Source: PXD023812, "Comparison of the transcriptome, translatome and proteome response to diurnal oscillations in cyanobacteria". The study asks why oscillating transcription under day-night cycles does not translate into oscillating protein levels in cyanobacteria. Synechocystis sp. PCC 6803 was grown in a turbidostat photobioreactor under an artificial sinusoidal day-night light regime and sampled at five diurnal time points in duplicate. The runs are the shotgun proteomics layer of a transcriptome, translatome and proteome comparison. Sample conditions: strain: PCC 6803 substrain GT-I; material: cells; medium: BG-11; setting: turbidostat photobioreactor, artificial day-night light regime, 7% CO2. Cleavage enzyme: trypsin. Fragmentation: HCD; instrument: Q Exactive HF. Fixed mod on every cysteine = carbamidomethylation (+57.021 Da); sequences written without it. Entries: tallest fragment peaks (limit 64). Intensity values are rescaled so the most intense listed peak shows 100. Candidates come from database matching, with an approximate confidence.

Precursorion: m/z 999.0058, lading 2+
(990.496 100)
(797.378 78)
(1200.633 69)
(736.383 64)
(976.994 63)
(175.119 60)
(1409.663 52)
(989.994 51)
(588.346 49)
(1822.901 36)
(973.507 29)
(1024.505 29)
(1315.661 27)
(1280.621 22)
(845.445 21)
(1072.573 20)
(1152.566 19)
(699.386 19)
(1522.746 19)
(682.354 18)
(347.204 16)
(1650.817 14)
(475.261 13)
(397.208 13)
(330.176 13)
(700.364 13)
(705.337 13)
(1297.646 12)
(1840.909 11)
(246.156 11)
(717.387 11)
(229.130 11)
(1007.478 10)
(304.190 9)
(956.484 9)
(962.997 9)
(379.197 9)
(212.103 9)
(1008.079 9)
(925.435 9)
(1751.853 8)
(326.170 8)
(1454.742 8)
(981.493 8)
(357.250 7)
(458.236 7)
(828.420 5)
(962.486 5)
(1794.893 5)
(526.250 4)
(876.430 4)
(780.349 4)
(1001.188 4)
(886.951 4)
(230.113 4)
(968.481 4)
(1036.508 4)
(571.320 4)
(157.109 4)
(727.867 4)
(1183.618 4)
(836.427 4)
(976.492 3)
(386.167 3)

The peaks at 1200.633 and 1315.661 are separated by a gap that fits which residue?
Peak-to-peak difference 115.028; matches aspartate (D), residue mass 115.027.

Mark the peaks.
- y1 +R, 175.119
- y2 +A, 246.156
- y3 +T, 347.204
- y4 +Q, 475.261
- y5 +L, 588.346
- y6 +E, 717.387
- y7 +Q, 845.445
- y8 +Q, 973.507
- y9 +V, 1072.573
- y10 +Q, 1200.633
- y11 +D, 1315.661
- y12 2+ +R, 736.383
- y14 2+ +AE, 836.427
- y15 2+ +T, 886.951
- b3 +[Gln->pyro-Glu]-QLT, 326.170
- b4 +A, 397.208
- b5 +E, 526.250
- b6 +R, 682.354
- b7 +D, 797.378
- b8 +Q, 925.435
- b9 +V, 1024.505
- b10 +Q, 1152.566
- b11 +Q, 1280.621
- b12 +E, 1409.663
- b12 2+, 705.337
- b13 +L, 1522.746
- b14 +Q, 1650.817
- b15 +T, 1751.853
- b15 2+, 876.430
- b16 +A, 1822.901
- y1-H2O, 157.109
- y2-NH3, 229.130
- y3-NH3, 330.176
- y4-NH3, 458.236
- y5-NH3, 571.320
- y6-NH3, 700.364
- y7-NH3, 828.420
- y8-NH3, 956.484
- y11-H2O, 1297.646
- y12-NH3, 1454.742
- y12-NH3 2+, 727.867
- b4-H2O, 379.197
- b7-NH3, 780.349
- b9-NH3, 1007.478
- a16, 1794.893
- parent-H2O 2+, 989.994
- parent-NH3 2+, 990.496
- int QT-H2O, 212.103
- int QT, 230.113
- int QQE, 386.167

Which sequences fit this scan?
[Gln->pyro-Glu]-QLTAERDQVQQELQTAR (high)